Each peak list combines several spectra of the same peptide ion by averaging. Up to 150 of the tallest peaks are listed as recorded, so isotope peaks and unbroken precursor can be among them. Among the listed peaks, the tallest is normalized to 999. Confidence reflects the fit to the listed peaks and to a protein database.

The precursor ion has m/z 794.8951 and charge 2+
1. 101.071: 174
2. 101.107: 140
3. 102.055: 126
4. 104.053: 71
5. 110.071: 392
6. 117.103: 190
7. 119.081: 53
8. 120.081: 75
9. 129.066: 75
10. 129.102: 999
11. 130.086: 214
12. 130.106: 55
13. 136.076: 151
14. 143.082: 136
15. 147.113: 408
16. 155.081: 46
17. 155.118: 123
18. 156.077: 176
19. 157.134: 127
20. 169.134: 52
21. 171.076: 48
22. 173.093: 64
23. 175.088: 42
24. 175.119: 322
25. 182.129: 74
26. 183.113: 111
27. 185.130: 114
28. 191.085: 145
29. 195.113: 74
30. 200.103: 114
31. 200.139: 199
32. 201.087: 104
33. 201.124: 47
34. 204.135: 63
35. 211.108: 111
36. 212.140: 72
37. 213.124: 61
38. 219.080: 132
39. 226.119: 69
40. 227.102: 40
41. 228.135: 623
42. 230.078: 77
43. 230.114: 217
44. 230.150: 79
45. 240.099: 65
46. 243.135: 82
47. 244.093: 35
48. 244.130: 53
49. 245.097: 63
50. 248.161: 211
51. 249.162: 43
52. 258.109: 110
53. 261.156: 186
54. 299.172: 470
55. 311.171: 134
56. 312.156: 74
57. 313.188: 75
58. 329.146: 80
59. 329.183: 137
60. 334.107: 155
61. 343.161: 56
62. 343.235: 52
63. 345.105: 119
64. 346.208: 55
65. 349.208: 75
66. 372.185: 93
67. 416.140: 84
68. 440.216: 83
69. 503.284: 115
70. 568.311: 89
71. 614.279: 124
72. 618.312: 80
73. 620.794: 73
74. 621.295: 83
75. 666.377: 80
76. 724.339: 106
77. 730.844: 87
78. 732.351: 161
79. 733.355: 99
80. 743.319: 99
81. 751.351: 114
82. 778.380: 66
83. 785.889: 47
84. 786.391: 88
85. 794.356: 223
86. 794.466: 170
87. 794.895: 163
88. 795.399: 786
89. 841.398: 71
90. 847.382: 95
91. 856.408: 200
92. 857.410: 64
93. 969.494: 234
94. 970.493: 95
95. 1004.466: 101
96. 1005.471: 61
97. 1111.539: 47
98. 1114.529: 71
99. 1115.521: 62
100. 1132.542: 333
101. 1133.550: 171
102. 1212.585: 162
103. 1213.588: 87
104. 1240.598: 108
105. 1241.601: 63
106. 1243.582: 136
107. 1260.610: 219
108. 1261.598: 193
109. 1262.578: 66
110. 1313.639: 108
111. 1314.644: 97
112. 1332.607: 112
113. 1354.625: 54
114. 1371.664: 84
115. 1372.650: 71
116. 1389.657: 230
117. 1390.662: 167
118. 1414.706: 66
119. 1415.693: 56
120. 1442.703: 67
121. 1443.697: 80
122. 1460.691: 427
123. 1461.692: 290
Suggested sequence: KAEQYLLENETTK plus a sodium ion in place of a proton (+21.982 Da), site not determined - 0.99
Organism: Escherichia coli
Matched peaks:
- 147.113: y1
- 248.161: y2
- 349.208: y3
- 614.279: y5
- 743.319: y6
- 856.408: y7
- 969.494: y8
- 1132.542: y9
- 1260.610: y10
- 1389.657: y11
- 1460.691: y12
- 730.844: y12 2+
- 200.139: b2
- 329.183: b3
- 1240.598: b10
- 620.794: b10 2+
- 1442.703: b12
- 129.102: y1-H2O
- 130.086: y1-NH3
- 230.150: y2-H2O
- 1114.529: y9-H2O
- 1243.582: y10-NH3
- 1371.664: y11-H2O
- 1372.650: y11-NH3
- 182.129: b2-H2O
- 183.113: b2-NH3
- 311.171: b3-H2O
- 312.156: b3-NH3
- 440.216: b4-NH3
- 101.107: a1
- 1212.585: a10
- 785.889: parent-H2O 2+
- 786.391: parent-NH3 2+
- 794.895: parent 2+
- 329.146: internal AEQ
- 101.071: imm. Q
- 102.055: imm. E
- 136.076: imm. Y
- 130.106: y1-H2O isotope
- 249.162: y2 isotope
- 621.295: b10 2+ isotope
- 857.410: y7 isotope
- 970.493: y8 isotope
- 1115.521: y9-H2O isotope
- 1133.550: y9 isotope
- 1213.588: a10 isotope
- 1241.601: b10 isotope
- 1261.598: y10 isotope
- 1390.662: y11 isotope
- 1443.697: b12 isotope
- 1461.692: y12 isotope

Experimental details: Derived from Escherichia coli. Peptide fragmentation: HCD.